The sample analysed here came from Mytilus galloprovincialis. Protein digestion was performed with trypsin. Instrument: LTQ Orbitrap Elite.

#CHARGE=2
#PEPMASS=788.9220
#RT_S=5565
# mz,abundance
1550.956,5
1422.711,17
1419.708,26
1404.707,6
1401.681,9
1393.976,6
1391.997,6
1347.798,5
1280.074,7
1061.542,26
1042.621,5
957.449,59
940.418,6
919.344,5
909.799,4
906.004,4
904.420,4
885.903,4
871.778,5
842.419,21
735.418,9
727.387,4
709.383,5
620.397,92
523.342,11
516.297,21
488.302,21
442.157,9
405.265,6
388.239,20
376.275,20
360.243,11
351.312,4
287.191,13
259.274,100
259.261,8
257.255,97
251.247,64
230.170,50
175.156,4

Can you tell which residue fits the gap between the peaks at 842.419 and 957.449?
Gap of 115.030 observed, consistent with residue mass 115.027 for aspartate (D).

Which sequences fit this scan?
(+229.16)-GTQPNDDPFK(+229.16)
How sure: 0.99

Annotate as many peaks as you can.
y1 376.275, y2 523.342, y3 620.397, y4 735.418, y7 1061.542, b1 287.191, b2 388.239, b3 516.297, b5 727.387, b6 842.419, b7 957.449, b5-H2O 709.383, b7-NH3 940.418, a2 360.243, a3 488.302, int. PNDD 442.157, whole tag 230.170